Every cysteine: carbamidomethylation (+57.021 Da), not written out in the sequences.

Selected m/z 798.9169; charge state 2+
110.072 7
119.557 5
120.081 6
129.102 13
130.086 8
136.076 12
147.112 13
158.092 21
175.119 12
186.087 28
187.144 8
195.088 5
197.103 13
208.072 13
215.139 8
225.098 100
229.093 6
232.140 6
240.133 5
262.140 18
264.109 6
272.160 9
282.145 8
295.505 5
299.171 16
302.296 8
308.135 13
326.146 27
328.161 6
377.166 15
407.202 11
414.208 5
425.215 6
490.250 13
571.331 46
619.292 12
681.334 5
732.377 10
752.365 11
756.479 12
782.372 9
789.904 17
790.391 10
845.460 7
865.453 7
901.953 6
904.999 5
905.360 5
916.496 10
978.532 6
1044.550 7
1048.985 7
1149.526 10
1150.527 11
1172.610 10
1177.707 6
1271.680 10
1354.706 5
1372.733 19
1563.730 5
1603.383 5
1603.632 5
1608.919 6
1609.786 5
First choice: SHTVQQALLELDDK (prob. 99%)
Mods: none
Formula: C68H113N19O25
Calculated monoisotopic mass: 1595.8155 Da
Error: +2.3 ppm
Intensity explained: 53%
Bond coverage: 12 of 13
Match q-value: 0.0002
Protein: Phospho-2-dehydro-3-deoxyheptonate aldolase (A0A0F7SPP3)
Residues: 6-19
Peak identities:
mz,ion
147.11,y1 +K
262.14,y2 +D
377.17,y3 +D
490.25,y4 +L
619.29,y5 +E
732.38,y6 +L
845.46,y7 +L
916.50,y8 +A
1044.55,y9 +Q
1172.61,y10 +Q
1271.68,y11 +V
1372.73,y12 +T
225.10,b2 +SH
326.15,b3 +T
425.22,b4 +V
681.33,b6 +QQ
752.37,b7 +A
865.45,b8 +L
978.53,b9 +L
129.10,y1-H2O
130.09,y1-NH3
1354.71,y12-H2O
308.14,b3-H2O
407.20,b4-H2O
197.10,a2
789.90,precursor-H2O++
328.16,internal QQA
110.07,immonium H

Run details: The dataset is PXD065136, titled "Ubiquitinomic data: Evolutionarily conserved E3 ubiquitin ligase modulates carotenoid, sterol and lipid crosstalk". The sample derives from Phaffia rhodozyma. Recorded for this sample: strain: CBS 6938; genotype: wild type; material: cells; time: 12 h culture; extract: K-ε-GG ubiquitin remnant peptide enrichment. Digestion was done with trypsin. MS2 spectra: HCD, acquired on Q Exactive HF-X.